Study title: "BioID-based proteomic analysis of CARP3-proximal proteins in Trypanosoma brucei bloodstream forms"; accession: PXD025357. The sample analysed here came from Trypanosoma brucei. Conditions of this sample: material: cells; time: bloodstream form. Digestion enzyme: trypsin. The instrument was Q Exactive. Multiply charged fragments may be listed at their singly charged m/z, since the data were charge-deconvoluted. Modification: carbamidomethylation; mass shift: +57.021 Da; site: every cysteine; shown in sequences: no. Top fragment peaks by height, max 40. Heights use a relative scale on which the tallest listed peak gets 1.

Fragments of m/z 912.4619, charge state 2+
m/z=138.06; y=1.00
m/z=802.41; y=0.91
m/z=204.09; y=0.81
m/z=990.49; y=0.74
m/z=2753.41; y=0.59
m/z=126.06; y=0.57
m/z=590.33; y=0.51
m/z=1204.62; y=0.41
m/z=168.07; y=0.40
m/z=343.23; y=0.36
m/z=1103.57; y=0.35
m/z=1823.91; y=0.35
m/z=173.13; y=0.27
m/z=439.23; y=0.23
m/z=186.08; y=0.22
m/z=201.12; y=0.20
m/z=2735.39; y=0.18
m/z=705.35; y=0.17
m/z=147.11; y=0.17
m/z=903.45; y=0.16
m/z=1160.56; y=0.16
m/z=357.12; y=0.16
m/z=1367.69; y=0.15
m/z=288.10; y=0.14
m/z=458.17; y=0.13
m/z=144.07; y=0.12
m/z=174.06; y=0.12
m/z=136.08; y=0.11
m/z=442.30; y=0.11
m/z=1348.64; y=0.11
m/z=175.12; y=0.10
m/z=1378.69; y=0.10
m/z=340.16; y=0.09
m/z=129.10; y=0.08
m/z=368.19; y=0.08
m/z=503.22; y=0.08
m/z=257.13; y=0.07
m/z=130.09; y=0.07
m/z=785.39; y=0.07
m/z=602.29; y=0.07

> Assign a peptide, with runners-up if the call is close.
TVAGGAYTLSTPN(deam)NTTVR
Match confidence: 0.90
Could also be: TVAGGAYTLSTPNN(deam)TTVR (0.05)
These differ only in where the modification sits.

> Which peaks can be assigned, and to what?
[(175.12, "y1 +R"), (590.33, "y5"), (705.35, "y6 +N(deam)"), (802.41, "y7 +P"), (903.45, "y8 +T"), (990.49, "y9 +S"), (1103.57, "y10 +L"), (1204.62, "y11 +T"), (1367.69, "y12 +Y"), (201.12, "b2 +TV"), (1348.64, "b14"), (785.39, "y7-NH3"), (368.19, "b5-H2O"), (439.23, "b6-H2O"), (602.29, "b7-H2O"), (173.13, "a2"), (1823.91, "parent"), (257.13, "internal AGGA"), (136.08, "Y immonium")]